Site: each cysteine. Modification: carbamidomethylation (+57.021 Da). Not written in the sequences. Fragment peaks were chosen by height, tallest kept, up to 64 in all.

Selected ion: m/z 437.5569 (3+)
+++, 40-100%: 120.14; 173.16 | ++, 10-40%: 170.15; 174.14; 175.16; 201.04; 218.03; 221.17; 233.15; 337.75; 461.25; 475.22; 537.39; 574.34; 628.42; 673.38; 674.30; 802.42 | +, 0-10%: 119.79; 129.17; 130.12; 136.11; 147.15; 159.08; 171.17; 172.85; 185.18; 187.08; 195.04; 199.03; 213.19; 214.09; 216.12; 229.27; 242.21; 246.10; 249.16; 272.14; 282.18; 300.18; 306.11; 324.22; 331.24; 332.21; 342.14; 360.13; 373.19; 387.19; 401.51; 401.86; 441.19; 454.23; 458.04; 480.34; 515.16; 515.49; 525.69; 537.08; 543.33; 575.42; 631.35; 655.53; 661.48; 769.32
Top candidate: FLTFGAHGAYAR, confident, 99%
Modified residues: none; Mass error: -6.0 ppm; Matched intensity: 32%; Bonds covered: 8 of 11; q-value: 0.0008; Protein's organism: Prymnesium parvum; Neutral mass: 1309.649 Da; Order taken from the database: F1-T3, A9-Y10
Assignments: F immonium (120.14), Y immonium (136.11), y1 (175.16), a2 (233.15), y2 (246.10), y7(3+) (249.16), y6(2+) (337.75), y7(2+) (373.19), y8(2+) (401.86), y9(2+) (475.22), y4 (480.34), y5 (537.39), y8 (802.42)

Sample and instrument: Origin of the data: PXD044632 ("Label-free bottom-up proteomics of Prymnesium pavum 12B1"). This sample is of Prymnesium parvum origin. Sample conditions: strain: 12B1; material: lyophilized cell pellet; extract: tryptic peptides (urea/SDS lysate). Protease used: trypsin. Precursors were fragmented using HCD; instrument: Orbitrap Fusion. Fragment tolerance: 0.5 m/z.